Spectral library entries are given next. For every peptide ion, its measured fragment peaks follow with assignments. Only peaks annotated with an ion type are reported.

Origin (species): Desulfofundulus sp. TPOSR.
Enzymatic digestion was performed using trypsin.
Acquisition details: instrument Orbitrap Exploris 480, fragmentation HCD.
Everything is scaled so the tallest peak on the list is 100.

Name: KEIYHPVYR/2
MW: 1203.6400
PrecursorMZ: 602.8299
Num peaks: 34
101.1074 5 a1
110.0718 7 H immonium
112.0877 3 R-NH3 immonium
136.0762 3 Y immonium
158.0932 3 y1-NH3
175.1197 41 y1
215.1404 3 int. EI-CO
240.1349 18 b2-H2O
241.1190 7 b2-NH3
243.1339 3 int. EI
258.1452 8 b2
301.1302 6 int. YH
321.1577 3 y2-NH3
336.1855 10 b5 2+
338.1843 4 y2
353.2197 7 b3-H2O
354.2059 5 b3-NH3
371.2307 12 b3
414.2145 9 int. IYH
417.7160 3 y6 2+
474.2647 31 y7 2+
517.2732 7 b4-NH3
529.7752 7 y8-H2O 2+
534.3043 100 y4
538.7797 11 y8 2+
594.3185 18 parent-NH3 2+
643.3552 9 a5
653.3522 4 b5-H2O
654.3270 5 b5-NH3
671.3625 81 b5
834.4293 64 y6
947.5138 51 y7
1030.5320 3 b8
1076.5540 38 y8
Estimated probability: 99%

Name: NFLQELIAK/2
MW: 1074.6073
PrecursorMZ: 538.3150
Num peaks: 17
102.0558 15 E immonium
120.0813 83 F immonium
129.1025 16 y1-H2O
130.0871 15 y1-NH3
147.1136 21 y1
218.1512 23 y2
234.1248 100 a2
262.1197 41 b2
331.2362 16 y3
371.1937 30 int. LQE
375.2059 12 b3
444.3191 16 y4
484.2775 18 int. LQEL
573.3599 23 y5
684.3943 32 y6-NH3
701.4194 63 y6
814.5029 72 y7
Estimated probability: 99%